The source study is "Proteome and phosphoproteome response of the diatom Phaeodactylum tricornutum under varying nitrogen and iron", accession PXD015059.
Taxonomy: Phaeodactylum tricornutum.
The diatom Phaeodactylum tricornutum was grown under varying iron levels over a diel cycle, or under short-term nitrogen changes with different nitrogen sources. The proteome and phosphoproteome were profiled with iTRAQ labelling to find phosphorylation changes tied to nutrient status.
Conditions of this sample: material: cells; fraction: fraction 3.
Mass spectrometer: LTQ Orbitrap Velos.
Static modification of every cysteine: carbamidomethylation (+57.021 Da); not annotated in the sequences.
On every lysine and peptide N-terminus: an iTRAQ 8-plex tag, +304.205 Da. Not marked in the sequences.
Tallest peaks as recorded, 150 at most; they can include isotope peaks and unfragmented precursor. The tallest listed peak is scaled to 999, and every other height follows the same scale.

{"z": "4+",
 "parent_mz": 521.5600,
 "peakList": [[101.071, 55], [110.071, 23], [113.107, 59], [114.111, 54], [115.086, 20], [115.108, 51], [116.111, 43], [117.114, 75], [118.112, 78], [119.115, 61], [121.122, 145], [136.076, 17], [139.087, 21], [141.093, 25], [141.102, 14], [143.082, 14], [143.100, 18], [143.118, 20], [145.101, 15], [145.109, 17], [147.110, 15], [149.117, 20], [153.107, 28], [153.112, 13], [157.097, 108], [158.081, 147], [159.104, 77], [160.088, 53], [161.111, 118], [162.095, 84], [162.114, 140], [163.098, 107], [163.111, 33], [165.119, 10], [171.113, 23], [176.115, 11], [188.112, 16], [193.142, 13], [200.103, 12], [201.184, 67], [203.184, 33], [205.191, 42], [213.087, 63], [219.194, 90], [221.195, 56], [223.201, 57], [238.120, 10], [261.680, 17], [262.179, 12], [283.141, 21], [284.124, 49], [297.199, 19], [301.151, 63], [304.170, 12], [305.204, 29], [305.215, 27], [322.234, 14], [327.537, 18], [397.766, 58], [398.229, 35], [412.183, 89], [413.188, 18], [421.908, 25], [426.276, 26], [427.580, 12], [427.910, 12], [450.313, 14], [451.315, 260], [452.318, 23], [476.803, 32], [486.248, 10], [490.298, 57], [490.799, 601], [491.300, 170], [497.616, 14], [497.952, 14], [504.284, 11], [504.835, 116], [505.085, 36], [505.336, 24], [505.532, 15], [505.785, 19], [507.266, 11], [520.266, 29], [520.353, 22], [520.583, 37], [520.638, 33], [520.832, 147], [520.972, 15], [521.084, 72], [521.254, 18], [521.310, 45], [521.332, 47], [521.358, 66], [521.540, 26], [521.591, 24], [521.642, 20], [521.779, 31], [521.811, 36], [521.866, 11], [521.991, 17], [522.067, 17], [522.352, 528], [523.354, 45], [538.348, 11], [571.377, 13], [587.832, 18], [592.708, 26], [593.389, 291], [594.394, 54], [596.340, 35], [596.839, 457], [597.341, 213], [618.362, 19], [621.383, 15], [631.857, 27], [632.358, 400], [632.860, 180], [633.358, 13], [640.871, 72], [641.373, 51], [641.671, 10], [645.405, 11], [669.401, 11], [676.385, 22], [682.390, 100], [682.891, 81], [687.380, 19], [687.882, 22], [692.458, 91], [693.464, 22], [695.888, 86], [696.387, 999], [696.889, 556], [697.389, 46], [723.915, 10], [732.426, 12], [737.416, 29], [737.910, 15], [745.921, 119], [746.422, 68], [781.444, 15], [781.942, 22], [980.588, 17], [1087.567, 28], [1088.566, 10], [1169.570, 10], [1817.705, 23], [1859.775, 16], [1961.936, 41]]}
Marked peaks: 451.315 y1 +K; 261.680 y2^2 +A; 593.389 y3 +A; 297.199 y3^2; 692.458 y4 +V; 397.766 b2^2 +GK; 426.276 b3^2 +G; 980.588 b4 +E; 490.799 b4^2; 596.839 b6^2 +PD; 632.358 b7^2 +A; 696.387 b8^2 +Q; 745.921 b9^2 +V; 781.444 b10^2 +A; 587.832 b6-H2O^2; 687.380 b8-H2O^2; 687.882 b8-NH3^2; 737.416 b9-NH3^2; 115.086 int(AA-CO); 143.082 int(AA); 143.118 int(VA-CO); 171.113 int(VA); 200.103 int(AQ); 213.087 int(PD); 284.124 int(GEP); 412.183 int(PDAQ); 101.071 imm(Q); 305.215 whole tag; 113.107 reporter; 114.111 reporter; 115.108 reporter; 116.111 reporter; 117.114 reporter; 118.112 reporter; 119.115 reporter; 121.122 reporter; 262.179 y2^2 isotope; 413.188 int(PDAQ) isotope; 452.318 y1 isotope; 491.300 b4^2 isotope; 594.394 y3 isotope; 597.341 b6^2 isotope; 632.860 b7^2 isotope; 633.358 b7^2 2nd isotope; 693.464 y4 isotope; 696.889 b8^2 isotope; 697.389 b8^2 2nd isotope; 737.910 b9-NH3^2 isotope; 746.422 b9^2 isotope; 781.942 b10^2 isotope
Match: GKGEPDAQVAAK
Certainty: 99%
Alternative assignments: none
Error: -4.4 ppm | Matched intensity: 58% | Bond coverage: 9 of 11 | Precursor neutral mass: 2082.211 Da | Order not shown by the fragments: G1-K2, P5-D6